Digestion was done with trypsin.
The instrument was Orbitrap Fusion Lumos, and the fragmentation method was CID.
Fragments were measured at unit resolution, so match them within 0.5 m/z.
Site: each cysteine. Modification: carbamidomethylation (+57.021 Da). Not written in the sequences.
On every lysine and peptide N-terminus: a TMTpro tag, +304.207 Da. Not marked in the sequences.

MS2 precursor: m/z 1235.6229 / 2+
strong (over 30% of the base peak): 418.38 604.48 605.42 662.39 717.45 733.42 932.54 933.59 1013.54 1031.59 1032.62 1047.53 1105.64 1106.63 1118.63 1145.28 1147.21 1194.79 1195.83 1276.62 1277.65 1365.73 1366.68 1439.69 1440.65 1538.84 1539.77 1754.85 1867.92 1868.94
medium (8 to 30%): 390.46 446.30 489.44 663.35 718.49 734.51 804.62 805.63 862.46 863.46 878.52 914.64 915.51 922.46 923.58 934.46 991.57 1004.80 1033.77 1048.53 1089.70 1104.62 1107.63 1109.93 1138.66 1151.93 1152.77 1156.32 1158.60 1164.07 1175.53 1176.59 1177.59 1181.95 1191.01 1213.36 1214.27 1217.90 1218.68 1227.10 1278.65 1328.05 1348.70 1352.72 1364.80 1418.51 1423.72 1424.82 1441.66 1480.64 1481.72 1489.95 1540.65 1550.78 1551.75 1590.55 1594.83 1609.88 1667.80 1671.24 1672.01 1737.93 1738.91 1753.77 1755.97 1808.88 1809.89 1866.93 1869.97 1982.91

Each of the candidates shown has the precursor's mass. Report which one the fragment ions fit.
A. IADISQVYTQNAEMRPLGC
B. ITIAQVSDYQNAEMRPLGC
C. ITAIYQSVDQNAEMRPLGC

IADISQVYTQNAEMRPLGC, option A.

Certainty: confident, 99%
Ion assignments: b3 = 604.48, b7 = 1031.59, y12 = 1439.69, b6 = 932.54, y6 = 733.42, b7 13C = 1032.62, b8 = 1194.79, y11 = 1276.62, b3 13C = 605.42, b4 = 717.45, b1 = 418.38, y13 13C = 1539.77, y13 = 1538.84, y9 = 1047.53, y15 = 1753.77, y16 = 1866.93, y9 13C = 1048.53, y6 13C = 734.51, b6-H2O = 914.64, b4 13C = 718.49, b2 = 489.44, y7 = 862.46, b10 = 1423.72, b13 = 1737.93, y10 = 1175.53, b5 = 804.62, a1 = 390.46, y17 2+ = 991.57, y4 = 446.30, y7 13C = 863.46